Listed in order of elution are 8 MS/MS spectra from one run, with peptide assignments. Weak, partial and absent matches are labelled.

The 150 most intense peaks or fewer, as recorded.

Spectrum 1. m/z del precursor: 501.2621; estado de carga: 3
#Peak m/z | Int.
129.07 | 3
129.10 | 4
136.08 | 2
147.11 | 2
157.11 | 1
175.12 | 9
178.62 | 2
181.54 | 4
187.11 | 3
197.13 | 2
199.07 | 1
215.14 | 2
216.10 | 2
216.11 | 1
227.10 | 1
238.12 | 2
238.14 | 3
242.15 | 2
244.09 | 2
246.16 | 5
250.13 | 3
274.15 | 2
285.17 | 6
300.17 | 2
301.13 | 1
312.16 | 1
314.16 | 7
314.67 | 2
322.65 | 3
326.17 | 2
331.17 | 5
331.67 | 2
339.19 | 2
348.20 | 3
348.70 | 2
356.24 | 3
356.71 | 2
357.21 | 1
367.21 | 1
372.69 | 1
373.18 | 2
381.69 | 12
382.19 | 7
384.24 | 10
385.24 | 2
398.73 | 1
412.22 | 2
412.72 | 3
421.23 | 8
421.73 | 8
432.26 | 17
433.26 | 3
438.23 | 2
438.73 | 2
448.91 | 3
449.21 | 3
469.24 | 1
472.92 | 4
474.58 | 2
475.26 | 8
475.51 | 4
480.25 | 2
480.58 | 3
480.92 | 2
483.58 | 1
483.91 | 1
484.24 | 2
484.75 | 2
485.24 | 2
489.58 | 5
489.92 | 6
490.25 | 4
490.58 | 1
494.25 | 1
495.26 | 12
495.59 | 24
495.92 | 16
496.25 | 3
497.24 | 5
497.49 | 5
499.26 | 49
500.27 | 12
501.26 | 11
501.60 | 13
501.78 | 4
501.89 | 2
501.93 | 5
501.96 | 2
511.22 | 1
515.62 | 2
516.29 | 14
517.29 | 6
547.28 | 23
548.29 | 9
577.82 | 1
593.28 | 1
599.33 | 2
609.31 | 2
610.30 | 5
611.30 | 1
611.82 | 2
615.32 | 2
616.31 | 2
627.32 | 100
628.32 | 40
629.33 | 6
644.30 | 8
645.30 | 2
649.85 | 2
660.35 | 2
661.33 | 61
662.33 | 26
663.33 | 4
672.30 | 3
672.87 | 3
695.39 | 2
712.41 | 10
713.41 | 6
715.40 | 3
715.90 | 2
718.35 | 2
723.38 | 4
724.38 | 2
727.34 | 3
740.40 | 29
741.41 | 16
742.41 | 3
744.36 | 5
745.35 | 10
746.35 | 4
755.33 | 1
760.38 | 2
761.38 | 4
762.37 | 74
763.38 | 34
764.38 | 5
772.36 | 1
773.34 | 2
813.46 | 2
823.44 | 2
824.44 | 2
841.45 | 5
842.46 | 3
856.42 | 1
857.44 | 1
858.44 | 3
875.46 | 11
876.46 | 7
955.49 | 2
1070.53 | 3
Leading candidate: RQVDQLTNDK(cm)AR
Conf.: 0.75
Observed mass: 1500.764 Da
Explained peaks: 627.32 b5; 762.37 y6; 661.33 y5; 499.26 b4; 628.32 b5 13C; 763.38 y6 13C; 740.40 b6; 662.33 y5 13C; 495.59 prec-NH3^3+; 547.28 y4; 432.26 y3; 495.92 prec-NH3^3+ 13C; 741.41 b6 13C; 501.60 prec^3+ 13C; 500.27 b4 13C; 381.69 y6^2+; 495.26 prec-H2O^3+; 501.26 prec^3+; 875.46 y7; 745.35 y6-NH3; 384.24 b3; 712.41 a6; 548.29 y4 13C; 175.12 y1; 421.23 b7^2+; 421.73 b7^2+ 13C; 644.30 y5-NH3; 876.46 y7 13C; 314.16 b5^2+; 382.19 y6^2+ 13C; 285.17 b2; 713.41 a6 13C; 629.33 b5 13C2; 246.16 y2; 744.36 y6-H2O; 764.38 y6 13C2; 841.45 b7; 501.93 prec^3+ 13C2; 331.17 y5^2+; 610.30 b5-NH3; 723.38 b6-NH3; 663.33 y5 13C2; 746.35 y6-NH3 13C; 433.26 y3 13C; 842.46 b7 13C; 356.24 a3; 496.25 prec-NH3^3+ 13C2; 322.65 y5-NH3^2+; 858.44 y7-NH3; 412.72 b7-NH3^2+; 1070.53 b9; 742.41 b6 13C2; 250.13 b4^2+; 599.33 a5; 724.38 b6-NH3 13C; 412.22 b7-H2O^2+; 314.67 b5^2+ 13C; 244.09 int. DQ; 385.24 b3 13C; 645.30 y5-NH3 13C; 823.44 b7-H2O; 331.67 y5^2+ 13C; 274.15 y4^2+; 813.46 a7; 438.73 y7^2+ 13C; 197.13 int. LT-H2O; 373.18 y6-NH3^2+; 438.23 y7^2+; 955.49 b8; 242.15 int. QL; 609.31 y10^2+; 215.14 int. LT; 824.44 b7-H2O 13C; 216.10 int. TN; 611.30 b5-NH3 13C; 372.69 y6-H2O^2+; 157.11 y1-H2O; 469.24 b8-H2O^2+; 857.44 y7-H2O; 367.21 b3-NH3

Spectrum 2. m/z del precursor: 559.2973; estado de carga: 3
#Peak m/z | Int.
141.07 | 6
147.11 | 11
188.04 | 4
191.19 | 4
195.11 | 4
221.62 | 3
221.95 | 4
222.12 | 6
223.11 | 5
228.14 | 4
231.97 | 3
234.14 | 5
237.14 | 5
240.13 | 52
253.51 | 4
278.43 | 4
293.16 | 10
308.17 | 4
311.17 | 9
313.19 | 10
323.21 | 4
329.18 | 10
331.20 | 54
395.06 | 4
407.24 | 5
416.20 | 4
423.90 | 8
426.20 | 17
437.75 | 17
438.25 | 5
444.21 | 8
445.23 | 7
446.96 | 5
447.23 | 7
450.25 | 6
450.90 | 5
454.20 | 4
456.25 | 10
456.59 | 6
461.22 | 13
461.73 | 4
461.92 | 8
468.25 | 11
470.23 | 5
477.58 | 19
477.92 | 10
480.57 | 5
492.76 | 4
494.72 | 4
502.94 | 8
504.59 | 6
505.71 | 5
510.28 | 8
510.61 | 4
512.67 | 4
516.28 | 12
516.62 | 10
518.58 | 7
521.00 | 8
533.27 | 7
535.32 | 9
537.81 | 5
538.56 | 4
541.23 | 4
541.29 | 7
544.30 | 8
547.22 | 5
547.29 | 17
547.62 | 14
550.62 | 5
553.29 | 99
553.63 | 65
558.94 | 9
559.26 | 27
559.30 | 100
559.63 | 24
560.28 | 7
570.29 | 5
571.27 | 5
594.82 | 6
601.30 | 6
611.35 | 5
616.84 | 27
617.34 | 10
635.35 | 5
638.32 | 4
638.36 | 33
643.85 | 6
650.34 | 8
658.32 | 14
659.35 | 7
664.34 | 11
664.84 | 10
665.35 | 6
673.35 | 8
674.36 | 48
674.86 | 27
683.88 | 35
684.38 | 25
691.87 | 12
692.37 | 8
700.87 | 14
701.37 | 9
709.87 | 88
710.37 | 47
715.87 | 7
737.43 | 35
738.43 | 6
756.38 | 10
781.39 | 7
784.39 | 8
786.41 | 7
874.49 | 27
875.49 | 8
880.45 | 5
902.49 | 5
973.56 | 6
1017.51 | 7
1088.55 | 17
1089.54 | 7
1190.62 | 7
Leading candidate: EKAN(deam)GTTVHVGIHPSK
Conf.: 0.99
Elemental formula: C72H118N22O24; Calculated mass: 1674.8689 Da; Explained intensity: 64%; Observed mass: 1674.870 Da; Stretches of unproven order: G5-T6, G11-I12
Explained peaks: 559.30 prec^3+; 553.29 prec-H2O^3+; 709.87 y14^2+; 553.63 prec-H2O^3+ 13C; 331.20 y3; 240.13 b2-H2O; 674.36 y13^2+; 710.37 y14^2+ 13C; 737.43 y7; 638.36 y6; 616.84 y12^2+; 874.49 y8; 674.86 y13^2+ 13C; 559.63 prec^3+ 13C; 437.75 y8^2+; 426.20 b4-H2O; 700.87 y14-H2O^2+; 461.22 b9-H2O^2+; 516.28 y15^3+; 664.34 b13-H2O^2+; 147.11 y1; 468.25 y4; 664.84 b13-H2O^2+ 13C; 516.62 y15^3+ 13C; 617.34 y12^2+ 13C; 329.18 b3; 313.19 y3-H2O; 756.38 b15-H2O^2+; 311.17 b3-H2O; 701.37 y14-H2O^2+ 13C; 673.35 b13^2+; 784.39 b8-H2O; 875.49 y8 13C; 444.21 b4; 1190.62 b12-H2O; 738.43 y7 13C; 973.56 y9; 450.25 y4-H2O; 407.24 int. HVGI; 234.14 y2; 537.81 y10^2+; 470.23 b9^2+; 438.25 y8^2+ 13C; 237.14 int. VH; 308.17 int. GIH; 461.73 b9-H2O^2+ 13C

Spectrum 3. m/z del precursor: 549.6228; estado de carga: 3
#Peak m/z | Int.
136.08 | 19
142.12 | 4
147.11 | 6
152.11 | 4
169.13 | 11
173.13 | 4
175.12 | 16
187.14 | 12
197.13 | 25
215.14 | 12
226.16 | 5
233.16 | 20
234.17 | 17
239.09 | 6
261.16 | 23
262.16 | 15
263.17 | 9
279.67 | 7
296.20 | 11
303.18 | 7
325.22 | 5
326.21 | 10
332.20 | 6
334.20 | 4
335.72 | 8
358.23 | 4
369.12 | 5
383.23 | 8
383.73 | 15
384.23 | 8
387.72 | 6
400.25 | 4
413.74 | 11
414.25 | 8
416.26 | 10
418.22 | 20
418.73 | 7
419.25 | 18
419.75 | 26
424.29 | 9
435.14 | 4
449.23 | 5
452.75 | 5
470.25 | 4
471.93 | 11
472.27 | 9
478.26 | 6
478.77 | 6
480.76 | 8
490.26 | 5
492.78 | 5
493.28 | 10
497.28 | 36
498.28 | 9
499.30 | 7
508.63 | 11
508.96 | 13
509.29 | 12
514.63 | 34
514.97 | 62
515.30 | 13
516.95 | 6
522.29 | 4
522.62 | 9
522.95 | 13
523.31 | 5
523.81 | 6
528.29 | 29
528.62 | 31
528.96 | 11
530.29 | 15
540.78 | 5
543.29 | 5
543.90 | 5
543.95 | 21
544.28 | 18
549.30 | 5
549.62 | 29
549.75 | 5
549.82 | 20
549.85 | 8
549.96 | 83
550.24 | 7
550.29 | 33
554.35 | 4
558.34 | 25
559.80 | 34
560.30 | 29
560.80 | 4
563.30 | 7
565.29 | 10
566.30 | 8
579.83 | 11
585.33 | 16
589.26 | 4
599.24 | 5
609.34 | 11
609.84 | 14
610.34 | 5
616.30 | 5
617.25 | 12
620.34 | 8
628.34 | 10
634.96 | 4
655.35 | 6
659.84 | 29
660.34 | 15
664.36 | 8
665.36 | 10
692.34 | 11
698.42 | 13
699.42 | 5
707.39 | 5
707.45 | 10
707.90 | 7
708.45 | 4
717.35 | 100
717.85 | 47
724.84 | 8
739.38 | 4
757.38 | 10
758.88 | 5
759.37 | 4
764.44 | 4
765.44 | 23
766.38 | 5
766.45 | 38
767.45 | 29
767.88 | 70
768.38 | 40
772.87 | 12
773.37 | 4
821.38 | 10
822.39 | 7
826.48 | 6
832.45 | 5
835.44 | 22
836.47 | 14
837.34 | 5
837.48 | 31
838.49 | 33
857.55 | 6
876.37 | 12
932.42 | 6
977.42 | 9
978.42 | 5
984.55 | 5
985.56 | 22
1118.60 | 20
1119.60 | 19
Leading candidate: LREK(cm)LQEEM(ox)LQR
Conf.: 0.35
Observed mass: 1645.847 Da
Explained peaks: 528.62 prec-CH4SO^3+ 13C; 549.62 prec^3+; 528.29 prec-CH4SO^3+; 543.95 prec-NH3^3+; 544.28 prec-NH3^3+ 13C; 585.33 b4; 175.12 y1; 698.42 b5; 692.34 y5; 413.74 b6^2+; 528.96 prec-CH4SO^3+ 13C2; 628.34 y5-CH4SO; 416.26 y3; 757.38 y6-CH4SO; 821.38 y6; 414.25 b6^2+ 13C; 822.39 y6 13C; 499.30 y4-CH4SO; 303.18 y2; 563.30 y4; 478.77 b7^2+ 13C; 478.26 b7^2+; 932.42 y7-NH3; 826.48 b6; 758.88 y11-NH3^2+; 699.42 b5 13C; 616.30 b9^2+; 759.37 y11-NH3^2+ 13C

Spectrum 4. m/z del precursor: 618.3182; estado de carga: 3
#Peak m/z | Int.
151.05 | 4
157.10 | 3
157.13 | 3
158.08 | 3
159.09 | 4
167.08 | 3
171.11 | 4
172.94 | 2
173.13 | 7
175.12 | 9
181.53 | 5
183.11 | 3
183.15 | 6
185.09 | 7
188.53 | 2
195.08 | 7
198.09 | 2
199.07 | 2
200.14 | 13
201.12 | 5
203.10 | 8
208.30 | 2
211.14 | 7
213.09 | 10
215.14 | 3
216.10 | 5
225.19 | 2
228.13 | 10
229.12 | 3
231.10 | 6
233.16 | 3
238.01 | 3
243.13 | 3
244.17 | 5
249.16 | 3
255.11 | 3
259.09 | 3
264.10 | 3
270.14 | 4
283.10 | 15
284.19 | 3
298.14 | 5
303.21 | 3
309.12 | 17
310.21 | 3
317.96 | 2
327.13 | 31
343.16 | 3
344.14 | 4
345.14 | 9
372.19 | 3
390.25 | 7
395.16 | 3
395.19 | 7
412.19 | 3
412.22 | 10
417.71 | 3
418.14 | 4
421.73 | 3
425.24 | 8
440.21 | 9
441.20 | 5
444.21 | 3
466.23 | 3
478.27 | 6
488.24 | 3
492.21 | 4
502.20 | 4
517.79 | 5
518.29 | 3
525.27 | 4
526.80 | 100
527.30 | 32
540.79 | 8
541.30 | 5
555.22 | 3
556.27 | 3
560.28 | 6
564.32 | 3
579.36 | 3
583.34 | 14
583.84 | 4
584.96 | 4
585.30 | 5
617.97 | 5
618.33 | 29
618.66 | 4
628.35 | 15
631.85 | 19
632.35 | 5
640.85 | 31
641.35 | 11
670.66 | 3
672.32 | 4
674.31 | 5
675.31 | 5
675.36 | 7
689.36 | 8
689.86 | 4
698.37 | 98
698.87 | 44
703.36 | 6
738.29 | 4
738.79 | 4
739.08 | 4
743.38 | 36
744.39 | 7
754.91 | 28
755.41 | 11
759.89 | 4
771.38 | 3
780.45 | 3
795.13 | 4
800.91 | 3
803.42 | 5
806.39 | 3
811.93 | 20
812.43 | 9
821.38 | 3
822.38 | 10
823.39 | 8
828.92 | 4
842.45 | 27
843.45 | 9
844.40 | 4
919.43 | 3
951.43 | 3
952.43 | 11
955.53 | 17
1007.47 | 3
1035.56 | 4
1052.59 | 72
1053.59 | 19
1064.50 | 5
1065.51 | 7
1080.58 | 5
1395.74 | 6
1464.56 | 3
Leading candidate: ETNLDS(fo)LPLVDTHSKR
Conf.: 0.90
Elemental formula: C78H129N23O29; Calculated mass: 1851.9327 Da; Explained intensity: 68%; Observed mass: 1851.933 Da; Stretches of unproven order: E1-T2, T12-H13
Explained peaks: 526.80 y9^2+; 698.37 y12^2+; 1052.59 y9; 698.87 y12^2+ 13C; 743.38 y6; 527.30 y9^2+ 13C; 640.85 y11^2+; 327.13 b3-H2O; 754.91 y13^2+; 842.45 y7; 811.93 y14^2+; 631.85 y11-H2O^2+; 1053.59 y9 13C; 955.53 y8; 628.35 y5; 583.34 y10^2+; 200.14 int. NL-CO; 641.35 y11^2+ 13C; 755.41 y13^2+ 13C; 213.09 b2-H2O; 228.13 int. NL; 812.43 y14^2+ 13C; 175.12 y1; 440.21 b4-H2O; 345.14 b3; 843.45 y7 13C; 689.36 y12-H2O^2+; 203.10 a2; 425.24 int. PLVD; 211.14 int. LP; 390.25 y3; 744.39 y6 13C; 231.10 b2; 183.15 int. LP-CO; 478.27 y8^2+; 201.12 int. LD-CO; 632.35 y11-H2O^2+ 13C; 517.79 y9-H2O^2+; 803.42 y14-NH3^2+; 216.10 int. TN; 441.20 b4-NH3; 689.86 y12-H2O^2+ 13C; 583.84 y10^2+ 13C; 344.14 int. LDS(fo); 1035.56 y9-NH3; 343.16 int. NLD; 421.73 y7^2+; 372.19 y6^2+; 444.21 int. TNLD; 310.21 int. PLV; 303.21 y2; 229.12 int. LD; 198.09 int. TN-H2O

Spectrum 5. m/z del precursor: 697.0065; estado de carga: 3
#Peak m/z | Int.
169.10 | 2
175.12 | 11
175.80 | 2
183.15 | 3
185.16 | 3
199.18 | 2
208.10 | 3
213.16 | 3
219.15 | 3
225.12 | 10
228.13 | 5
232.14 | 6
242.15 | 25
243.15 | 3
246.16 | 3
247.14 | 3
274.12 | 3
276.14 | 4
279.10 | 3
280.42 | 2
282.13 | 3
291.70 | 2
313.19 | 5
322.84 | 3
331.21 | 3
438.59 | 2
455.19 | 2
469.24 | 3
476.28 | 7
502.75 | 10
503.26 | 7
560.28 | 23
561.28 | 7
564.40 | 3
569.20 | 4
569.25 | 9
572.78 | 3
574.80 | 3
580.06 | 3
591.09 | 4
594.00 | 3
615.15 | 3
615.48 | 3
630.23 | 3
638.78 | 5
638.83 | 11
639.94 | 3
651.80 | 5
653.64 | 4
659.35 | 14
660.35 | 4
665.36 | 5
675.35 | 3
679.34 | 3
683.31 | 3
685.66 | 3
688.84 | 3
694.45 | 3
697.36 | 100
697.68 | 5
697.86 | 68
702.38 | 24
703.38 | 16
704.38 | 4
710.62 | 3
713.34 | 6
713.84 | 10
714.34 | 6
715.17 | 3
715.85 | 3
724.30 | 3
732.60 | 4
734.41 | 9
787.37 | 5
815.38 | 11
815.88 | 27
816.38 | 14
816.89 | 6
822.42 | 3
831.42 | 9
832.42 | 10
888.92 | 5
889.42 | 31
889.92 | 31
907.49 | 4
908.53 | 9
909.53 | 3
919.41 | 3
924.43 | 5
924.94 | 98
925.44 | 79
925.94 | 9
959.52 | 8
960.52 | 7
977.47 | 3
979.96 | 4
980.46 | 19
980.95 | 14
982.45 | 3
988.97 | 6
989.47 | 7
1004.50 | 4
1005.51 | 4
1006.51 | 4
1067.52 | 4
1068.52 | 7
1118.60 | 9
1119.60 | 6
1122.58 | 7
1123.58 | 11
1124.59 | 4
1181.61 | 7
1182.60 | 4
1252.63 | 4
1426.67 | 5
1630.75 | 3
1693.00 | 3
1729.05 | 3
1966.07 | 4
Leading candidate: LQAFGFC(cam)E(me)YKEPESTLR
Conf.: 0.90
Elemental formula: C94H141N23O29S; Calculated mass: 2087.9986 Da; Explained intensity: 18%; Observed mass: 2087.998 Da; Stretches of unproven order: L1-Q2, G5-F6, C7-E8, P12-E13, S14-L16
Explained peaks: 242.15 b2; 702.38 y6; 703.38 y6 13C; 175.12 y1; 815.38 y13^2+; 225.12 b2-NH3; 832.42 y7 13C; 713.84 y11^2+ 13C; 831.42 y7; 959.52 y8; 960.52 y8 13C; 1122.58 y9; 476.28 y4; 714.34 y11^2+ 13C2; 713.34 y11^2+; 924.43 y15^2+; 888.92 y14^2+; 313.19 b3; 276.14 int. AFG; 979.96 y16-NH3^2+; 704.38 y6 13C2; 243.15 b2 13C

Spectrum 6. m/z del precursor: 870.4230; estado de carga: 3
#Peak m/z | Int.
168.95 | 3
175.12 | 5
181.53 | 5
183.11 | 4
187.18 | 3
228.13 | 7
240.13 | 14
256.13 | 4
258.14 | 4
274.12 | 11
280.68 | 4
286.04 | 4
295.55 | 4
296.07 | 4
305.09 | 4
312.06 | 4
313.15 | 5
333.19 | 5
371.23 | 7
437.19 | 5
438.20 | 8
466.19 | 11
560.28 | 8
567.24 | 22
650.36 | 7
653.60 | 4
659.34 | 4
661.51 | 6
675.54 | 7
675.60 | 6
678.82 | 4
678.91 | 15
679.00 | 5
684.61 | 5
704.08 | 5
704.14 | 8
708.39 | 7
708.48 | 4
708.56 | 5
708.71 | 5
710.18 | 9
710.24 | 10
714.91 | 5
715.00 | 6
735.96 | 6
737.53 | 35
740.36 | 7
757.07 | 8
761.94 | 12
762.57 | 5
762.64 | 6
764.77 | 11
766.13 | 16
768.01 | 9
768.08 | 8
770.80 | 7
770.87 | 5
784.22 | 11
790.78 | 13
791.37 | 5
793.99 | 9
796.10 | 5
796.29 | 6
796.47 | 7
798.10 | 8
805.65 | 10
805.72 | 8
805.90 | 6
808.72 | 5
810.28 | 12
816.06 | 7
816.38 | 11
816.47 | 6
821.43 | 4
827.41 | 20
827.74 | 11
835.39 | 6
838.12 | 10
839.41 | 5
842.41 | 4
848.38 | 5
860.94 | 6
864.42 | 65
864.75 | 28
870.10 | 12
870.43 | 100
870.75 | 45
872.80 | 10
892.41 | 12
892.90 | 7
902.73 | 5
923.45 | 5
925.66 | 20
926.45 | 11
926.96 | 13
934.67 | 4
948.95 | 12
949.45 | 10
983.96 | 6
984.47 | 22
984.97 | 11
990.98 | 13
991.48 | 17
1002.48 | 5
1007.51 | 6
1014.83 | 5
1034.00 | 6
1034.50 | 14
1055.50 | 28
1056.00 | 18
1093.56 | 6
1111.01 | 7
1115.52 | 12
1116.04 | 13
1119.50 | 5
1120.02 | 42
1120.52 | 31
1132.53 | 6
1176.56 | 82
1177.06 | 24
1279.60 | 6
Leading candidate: EKLQ(deam)EEMLQREEAENTLQSFR
Conf.: 0.99
Elemental formula: C109H177N31O41S; Calculated mass: 2608.2439 Da; Explained intensity: 43%; Observed mass: 2608.247 Da; Stretches of unproven order: R10-T16, L17-F20
Explained peaks: 870.43 prec^3+; 1176.56 y19^2+; 864.42 prec-H2O^3+; 1120.02 y18^2+; 1120.52 y18^2+ 13C; 864.75 prec-H2O^3+ 13C; 1055.50 y17^2+; 1177.06 y19^2+ 13C; 984.47 b8-H2O; 827.41 y20^3+; 1056.00 y17^2+ 13C; 991.48 y16^2+ 13C; 240.13 b2-H2O; 990.98 y16^2+; 926.96 y15^2+ 13C; 926.45 y15^2+; 827.74 y20^3+ 13C; 1111.01 y18-H2O^2+; 371.23 b3; 650.36 y5; 740.36 y12^2+; 860.94 y14^2+; 1002.48 b8; 175.12 y1; 258.14 b2

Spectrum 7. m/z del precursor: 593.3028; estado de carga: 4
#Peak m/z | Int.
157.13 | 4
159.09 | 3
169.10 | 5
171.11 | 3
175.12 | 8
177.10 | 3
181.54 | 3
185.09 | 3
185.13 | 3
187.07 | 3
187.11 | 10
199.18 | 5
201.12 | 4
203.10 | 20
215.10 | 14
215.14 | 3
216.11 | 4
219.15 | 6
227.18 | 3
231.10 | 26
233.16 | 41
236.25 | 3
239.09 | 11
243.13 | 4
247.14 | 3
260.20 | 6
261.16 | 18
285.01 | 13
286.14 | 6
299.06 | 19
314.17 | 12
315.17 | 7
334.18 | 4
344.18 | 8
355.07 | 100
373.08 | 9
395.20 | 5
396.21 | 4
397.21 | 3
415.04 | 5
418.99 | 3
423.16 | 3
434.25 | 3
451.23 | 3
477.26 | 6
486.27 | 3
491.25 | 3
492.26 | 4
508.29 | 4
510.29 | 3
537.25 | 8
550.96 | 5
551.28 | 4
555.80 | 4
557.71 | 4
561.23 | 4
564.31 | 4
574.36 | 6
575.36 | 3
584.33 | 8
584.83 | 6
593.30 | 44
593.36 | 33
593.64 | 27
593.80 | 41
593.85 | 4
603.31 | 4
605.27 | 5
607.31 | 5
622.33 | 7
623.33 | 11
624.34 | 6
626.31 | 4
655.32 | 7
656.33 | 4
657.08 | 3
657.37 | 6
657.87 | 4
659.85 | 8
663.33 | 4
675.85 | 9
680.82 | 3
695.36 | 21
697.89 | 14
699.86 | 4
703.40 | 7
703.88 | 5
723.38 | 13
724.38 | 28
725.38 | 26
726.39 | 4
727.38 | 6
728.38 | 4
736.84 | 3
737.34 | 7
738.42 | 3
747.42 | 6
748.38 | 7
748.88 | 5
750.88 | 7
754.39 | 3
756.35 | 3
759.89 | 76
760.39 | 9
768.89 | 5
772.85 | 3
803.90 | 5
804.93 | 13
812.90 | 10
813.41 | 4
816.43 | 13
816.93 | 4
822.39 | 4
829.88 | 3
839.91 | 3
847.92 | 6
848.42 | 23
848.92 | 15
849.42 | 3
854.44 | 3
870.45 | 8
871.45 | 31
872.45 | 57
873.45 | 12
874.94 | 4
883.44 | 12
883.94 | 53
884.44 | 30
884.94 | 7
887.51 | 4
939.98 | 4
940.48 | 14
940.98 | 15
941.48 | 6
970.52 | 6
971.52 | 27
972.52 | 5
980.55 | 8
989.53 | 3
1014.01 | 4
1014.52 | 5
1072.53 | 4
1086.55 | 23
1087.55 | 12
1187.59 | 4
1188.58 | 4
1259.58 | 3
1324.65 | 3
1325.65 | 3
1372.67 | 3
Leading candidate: TELFIAAEGIHTGQ(deam)FVYC(cam)GKK
Conf.: 0.60
Observed mass: 2369.182 Da
Explained peaks: 883.94 y16^2+; 593.30 prec^4+; 884.44 y16^2+ 13C; 231.10 b2; 848.42 y15^2+; 203.10 a2; 848.92 y15^2+ 13C; 940.98 y17^2+ 13C; 940.48 y17^2+; 812.90 y14^2+; 344.18 b3; 655.32 y5; 884.94 y16^2+ 13C2; 748.38 y13^2+; 657.37 b6-H2O; 941.48 y17^2+ 13C2; 803.90 y14-H2O^2+; 748.88 y13^2+ 13C; 1014.52 y18^2+ 13C; 656.33 y5 13C; 1014.01 y18^2+; 1188.58 y10; 813.41 y14^2+ 13C; 663.33 y11^2+; 492.26 y4; 874.94 y16-H2O^2+; 939.98 b17^2+; 1325.65 y11; 849.42 y15^2+ 13C2; 754.39 y6; 491.25 b4; 839.91 y15-NH3^2+

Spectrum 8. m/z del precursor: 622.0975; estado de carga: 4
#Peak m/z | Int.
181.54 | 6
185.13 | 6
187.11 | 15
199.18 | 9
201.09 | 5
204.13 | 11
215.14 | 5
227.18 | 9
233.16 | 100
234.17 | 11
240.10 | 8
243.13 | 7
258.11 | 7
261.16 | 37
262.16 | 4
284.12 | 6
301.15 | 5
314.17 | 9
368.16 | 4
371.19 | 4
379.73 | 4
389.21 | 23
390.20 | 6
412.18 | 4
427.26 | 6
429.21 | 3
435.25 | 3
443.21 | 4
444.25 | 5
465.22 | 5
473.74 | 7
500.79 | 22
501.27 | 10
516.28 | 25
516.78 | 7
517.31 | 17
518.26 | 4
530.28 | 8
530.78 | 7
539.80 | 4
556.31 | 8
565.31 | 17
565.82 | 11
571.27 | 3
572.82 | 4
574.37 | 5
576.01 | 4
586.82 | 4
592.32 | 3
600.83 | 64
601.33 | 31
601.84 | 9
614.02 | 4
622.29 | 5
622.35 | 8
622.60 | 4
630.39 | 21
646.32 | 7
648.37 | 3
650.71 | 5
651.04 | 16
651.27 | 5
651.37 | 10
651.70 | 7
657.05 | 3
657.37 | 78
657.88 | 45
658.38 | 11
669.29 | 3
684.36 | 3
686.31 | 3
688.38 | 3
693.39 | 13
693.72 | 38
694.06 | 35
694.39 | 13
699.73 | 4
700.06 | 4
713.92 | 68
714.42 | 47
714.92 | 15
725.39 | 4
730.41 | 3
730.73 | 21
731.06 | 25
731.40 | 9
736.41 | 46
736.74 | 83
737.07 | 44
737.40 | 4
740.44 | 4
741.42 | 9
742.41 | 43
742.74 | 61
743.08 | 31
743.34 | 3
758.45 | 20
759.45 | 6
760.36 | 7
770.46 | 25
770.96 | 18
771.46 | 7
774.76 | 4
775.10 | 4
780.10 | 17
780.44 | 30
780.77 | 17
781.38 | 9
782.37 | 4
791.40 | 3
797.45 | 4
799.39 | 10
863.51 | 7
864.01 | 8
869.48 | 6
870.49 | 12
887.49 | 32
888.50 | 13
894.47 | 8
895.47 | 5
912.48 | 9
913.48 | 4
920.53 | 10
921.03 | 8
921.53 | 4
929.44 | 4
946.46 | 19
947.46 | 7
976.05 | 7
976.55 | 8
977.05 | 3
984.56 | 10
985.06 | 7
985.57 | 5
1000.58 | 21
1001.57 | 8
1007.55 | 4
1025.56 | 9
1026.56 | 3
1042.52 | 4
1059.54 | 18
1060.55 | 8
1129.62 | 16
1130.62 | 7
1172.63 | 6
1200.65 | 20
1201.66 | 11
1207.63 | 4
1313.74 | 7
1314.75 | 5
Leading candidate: FLEQQNK(cm)ILLAELEQLKGQGK
Conf.: 0.75
Observed mass: 2484.361 Da
Explained peaks: 233.16 a2; 657.37 y12^2+; 713.92 y13^2+; 600.83 y11^2+; 742.74 y19^3+ 13C; 714.42 y13^2+ 13C; 657.88 y12^2+ 13C; 742.41 y19^3+; 261.16 b2; 887.49 y8; 601.33 y11^2+ 13C; 743.08 y19^3+ 13C2; 780.44 y20^3+ 13C; 770.46 y14^2+; 389.21 y4; 500.79 y9^2+; 630.39 y6; 1000.58 y9; 1200.65 y11; 758.45 y7; 946.46 b7; 770.96 y14^2+ 13C; 1059.54 b8; 780.10 y20^3+; 565.31 y10^2+; 780.77 y20^3+ 13C2; 517.31 y5; 1129.62 y10; 187.11 y2-NH3; 714.92 y13^2+ 13C2; 888.50 y8 13C; 234.17 a2 13C; 1201.66 y11 13C; 658.38 y12^2+ 13C2; 565.82 y10^2+ 13C; 204.13 y2; 920.53 y16^2+; 984.56 y17^2+; 199.18 int. IL-CO; 741.42 y7-NH3; 601.84 y11^2+ 13C2; 227.18 int. IL; 314.17 int. LAE; 921.03 y16^2+ 13C; 1001.57 y9 13C; 530.28 b8^2+; 864.01 y15^2+ 13C; 1060.55 b8 13C; 240.10 int. EQ-H2O; 556.31 y10-H2O^2+; 985.06 y17^2+ 13C; 1130.62 y10 13C; 771.46 y14^2+ 13C2; 1313.74 y12; 258.11 int. EQ; 243.13 int. LE; 473.74 b7^2+; 947.46 b7 13C; 646.32 b5; 863.51 y15^2+; 530.78 b8^2+ 13C; 760.36 b6; 759.45 y7 13C; 390.20 b3; 427.26 int. LLAE; 1172.63 b9; 869.48 y8-H2O; 185.13 int. LA; 201.09 int. AE; 444.25 y8^2+; 301.15 int. NK(cm); 215.14 int. LE-CO; 465.22 b7-NH3^2+; 1314.75 y12 13C; 985.57 y17^2+ 13C2; 614.02 y16^3+; 379.73 y7^2+; 262.16 b2 13C; 700.06 b17^3+ 13C; 518.26 b4; 371.19 int. LEQ; 929.44 b7-NH3; 586.82 b9^2+; 699.73 b17^3+; 1042.52 b8-NH3; 576.01 y15^3+; 921.53 y16^2+ 13C2; 443.21 int. AELE; 648.37 y12-H2O^2+; 435.25 y8-H2O^2+; 592.32 y11-NH3^2+; 429.21 int. QNK(cm); 743.34 b6-NH3

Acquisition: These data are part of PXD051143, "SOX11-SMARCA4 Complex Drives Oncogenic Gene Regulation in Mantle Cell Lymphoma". The sample originates from Homo sapiens. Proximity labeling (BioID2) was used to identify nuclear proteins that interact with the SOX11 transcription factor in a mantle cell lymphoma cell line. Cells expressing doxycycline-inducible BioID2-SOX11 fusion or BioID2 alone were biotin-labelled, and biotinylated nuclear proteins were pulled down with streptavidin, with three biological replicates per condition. Sample details: strain: JVM2; material: nuclear protein extract; genotype: BioID2 only (control); treatment: doxycycline 0.1 ug/mL and biotin 50 uM; time: 24 h; extract: streptavidin pull-down of biotinylated proteins. The protease here was trypsin. Setup: Orbitrap Fusion Lumos, HCD.